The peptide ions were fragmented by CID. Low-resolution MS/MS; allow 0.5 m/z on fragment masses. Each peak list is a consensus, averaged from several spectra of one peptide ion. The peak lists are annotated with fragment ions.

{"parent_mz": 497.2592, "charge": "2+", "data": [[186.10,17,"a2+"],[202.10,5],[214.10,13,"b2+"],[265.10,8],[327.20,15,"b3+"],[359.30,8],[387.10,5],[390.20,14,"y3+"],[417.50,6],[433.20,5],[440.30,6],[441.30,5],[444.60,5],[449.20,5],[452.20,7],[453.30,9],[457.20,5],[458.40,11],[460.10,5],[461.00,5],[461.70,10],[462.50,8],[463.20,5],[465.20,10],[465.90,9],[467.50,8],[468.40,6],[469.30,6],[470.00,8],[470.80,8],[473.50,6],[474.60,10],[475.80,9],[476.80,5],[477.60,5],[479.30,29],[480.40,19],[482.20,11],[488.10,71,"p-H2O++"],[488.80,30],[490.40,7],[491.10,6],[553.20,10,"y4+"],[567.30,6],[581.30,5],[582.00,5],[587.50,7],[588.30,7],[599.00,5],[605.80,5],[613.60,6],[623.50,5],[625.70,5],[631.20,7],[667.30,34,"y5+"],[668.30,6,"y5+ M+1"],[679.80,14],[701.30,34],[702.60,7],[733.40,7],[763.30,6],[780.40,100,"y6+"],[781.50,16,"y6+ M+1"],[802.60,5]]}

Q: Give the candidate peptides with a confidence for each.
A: NVLNYSQR
Estimated probability: 99%

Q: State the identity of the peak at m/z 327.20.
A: That peak, m/z 327.20, is b3+: the first 3 residues (NVL), charge 1+.